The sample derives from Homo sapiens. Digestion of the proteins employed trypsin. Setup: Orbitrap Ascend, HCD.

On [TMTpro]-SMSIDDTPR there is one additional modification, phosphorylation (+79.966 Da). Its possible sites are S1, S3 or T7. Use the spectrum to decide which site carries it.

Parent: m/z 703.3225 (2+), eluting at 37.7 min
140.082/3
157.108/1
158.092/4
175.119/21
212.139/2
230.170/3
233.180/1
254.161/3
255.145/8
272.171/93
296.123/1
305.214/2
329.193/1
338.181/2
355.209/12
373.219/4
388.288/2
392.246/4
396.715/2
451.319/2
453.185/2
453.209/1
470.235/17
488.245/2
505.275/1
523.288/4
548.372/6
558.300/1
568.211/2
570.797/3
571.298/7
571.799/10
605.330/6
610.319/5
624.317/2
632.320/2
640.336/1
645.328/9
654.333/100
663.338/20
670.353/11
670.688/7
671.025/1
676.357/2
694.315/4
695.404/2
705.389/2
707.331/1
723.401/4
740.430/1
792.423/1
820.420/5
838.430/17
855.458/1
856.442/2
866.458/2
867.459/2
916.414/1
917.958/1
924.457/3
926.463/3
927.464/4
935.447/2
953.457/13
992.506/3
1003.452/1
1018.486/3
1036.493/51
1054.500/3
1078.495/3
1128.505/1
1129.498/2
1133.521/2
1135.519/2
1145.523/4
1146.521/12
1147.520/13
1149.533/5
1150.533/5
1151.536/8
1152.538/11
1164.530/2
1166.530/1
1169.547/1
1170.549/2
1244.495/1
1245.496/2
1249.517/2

Checked against b3 at 610.319, b5 at 838.430 and b6 at 953.457: T7 fits, no fit for S3. The fragment evidence, b3 at 610.319, b5 at 838.430 and b6 at 953.457, agrees with T7 but not with S1. Site assignment: T7 ([TMTpro]-SMSIDDT[Phospho]PR).

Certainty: very high
What each peak is: 157.11 (y1-H2O); 158.09 (y1-NH3); 175.12 (y1); 254.16 (y2-H2O); 255.15 (y2-NH3); 272.17 (y2); 305.21 (intact tag); 355.21 (y3-H3PO4); 392.25 (b1); 453.19 (y3); 470.24 (y4-H3PO4); 505.28 (b2-H2O); 523.29 (b2); 568.21 (y4); 610.32 (b3); 654.33 (precursor-H3PO4++); 694.32 (precursor-H2O++); 695.40 (a4); 705.39 (b4-H2O); 723.40 (b4); 820.42 (b5-H2O); 838.43 (b5); 916.41 (y8-H3PO4); 935.45 (b6-H2O); 953.46 (b6); 1036.49 (b7-H3PO4)